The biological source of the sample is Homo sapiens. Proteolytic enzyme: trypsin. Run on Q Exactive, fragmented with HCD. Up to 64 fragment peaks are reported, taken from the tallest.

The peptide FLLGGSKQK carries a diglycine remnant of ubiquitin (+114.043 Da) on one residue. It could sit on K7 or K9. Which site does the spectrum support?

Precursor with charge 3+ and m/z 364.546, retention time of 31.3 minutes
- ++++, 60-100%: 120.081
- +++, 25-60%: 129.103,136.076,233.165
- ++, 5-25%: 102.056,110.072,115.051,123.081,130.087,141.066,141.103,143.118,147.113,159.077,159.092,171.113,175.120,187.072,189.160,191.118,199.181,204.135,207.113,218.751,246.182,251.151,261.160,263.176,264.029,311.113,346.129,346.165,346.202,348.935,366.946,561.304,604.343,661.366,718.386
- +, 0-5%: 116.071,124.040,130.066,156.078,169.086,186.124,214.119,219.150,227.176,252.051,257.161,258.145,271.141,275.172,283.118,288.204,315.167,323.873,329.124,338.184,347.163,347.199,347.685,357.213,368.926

The modification is placed on K7, which gives FLLGGSK(gg)QK. What is seen for y1 at 147.113 and y2 at 275.172 fits K7 and does not fit K9.

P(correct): 0.99
Fragment matches: 120.08: imm. F; 233.17: a2; 129.10: y1-H2O; 147.11: y1; 718.39: y6; 130.09: y1-NH3; 661.37: y5; 261.16: b2; 604.34: y4; 258.15: y2-NH3; 315.17: internal LGGS; 275.17: y2; 257.16: y2-H2O